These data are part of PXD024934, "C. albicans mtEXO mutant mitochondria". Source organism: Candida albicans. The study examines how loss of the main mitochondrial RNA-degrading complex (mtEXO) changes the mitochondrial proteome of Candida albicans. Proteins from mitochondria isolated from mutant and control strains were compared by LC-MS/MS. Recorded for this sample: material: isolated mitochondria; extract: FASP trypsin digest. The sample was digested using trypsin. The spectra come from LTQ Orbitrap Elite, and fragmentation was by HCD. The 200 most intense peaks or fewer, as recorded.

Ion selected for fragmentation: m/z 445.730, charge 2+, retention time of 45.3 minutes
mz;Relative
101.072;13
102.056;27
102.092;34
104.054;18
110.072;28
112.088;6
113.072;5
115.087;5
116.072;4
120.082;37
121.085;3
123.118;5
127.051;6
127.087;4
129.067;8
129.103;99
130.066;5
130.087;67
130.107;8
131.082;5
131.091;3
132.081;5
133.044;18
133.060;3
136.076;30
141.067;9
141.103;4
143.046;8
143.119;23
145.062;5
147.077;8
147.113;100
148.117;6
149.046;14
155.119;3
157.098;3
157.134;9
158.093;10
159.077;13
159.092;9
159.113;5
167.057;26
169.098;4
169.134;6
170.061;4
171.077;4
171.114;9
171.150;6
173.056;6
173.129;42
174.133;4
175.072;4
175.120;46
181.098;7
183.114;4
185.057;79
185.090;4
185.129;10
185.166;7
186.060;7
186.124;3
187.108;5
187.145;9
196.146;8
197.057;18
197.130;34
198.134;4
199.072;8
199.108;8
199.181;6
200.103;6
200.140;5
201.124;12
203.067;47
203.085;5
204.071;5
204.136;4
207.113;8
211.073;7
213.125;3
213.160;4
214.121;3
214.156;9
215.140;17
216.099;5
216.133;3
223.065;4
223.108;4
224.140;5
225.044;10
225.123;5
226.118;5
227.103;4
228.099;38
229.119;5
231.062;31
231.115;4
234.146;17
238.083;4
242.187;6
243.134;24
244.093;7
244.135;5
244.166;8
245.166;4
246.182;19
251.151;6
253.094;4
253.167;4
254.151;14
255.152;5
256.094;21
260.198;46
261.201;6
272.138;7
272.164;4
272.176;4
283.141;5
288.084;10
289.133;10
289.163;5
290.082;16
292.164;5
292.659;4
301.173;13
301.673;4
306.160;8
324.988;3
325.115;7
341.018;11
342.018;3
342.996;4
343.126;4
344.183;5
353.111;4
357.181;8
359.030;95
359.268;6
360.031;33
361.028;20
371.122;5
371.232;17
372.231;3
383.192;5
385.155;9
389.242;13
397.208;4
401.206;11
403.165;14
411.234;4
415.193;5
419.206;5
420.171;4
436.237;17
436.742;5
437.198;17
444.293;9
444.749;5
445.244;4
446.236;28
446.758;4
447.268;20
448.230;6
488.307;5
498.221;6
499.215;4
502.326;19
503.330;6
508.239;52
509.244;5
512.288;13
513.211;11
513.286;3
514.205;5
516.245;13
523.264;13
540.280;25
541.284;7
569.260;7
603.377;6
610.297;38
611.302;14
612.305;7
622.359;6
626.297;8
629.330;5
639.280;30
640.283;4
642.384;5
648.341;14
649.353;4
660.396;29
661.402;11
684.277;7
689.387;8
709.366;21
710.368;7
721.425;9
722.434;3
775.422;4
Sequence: DDGTLELK - 0.99
Modified residues: none; Molecular formula: C37H63N9O16; Bond coverage: 7 of 7; Order taken from the database: none
Annotation: {"102.06": "E immonium", "129.10": "y1-H2O", "130.09": "y1-NH3", "130.11": "y1-H2O iso1", "131.09": "y1-NH3 iso1", "147.11": "y1", "148.12": "y1 iso1", "203.07": "a2", "204.07": "a2 iso1", "231.06": "b2", "242.19": "y2-H2O", "254.15": "internal GTL-H2O", "255.15": "internal GTL-H2O iso1", "260.20": "y2", "261.20": "y2 iso1", "272.16": "internal GTL", "288.08": "b3", "344.18": "internal TLE", "371.12": "b4-H2O", "371.23": "y3-H2O", "389.24": "y3", "401.21": "internal GTLE", "502.33": "y4", "503.33": "y4 iso1", "603.38": "y5", "642.38": "y6-H2O", "660.40": "y6", "661.40": "y6 iso1", "775.42": "y7"}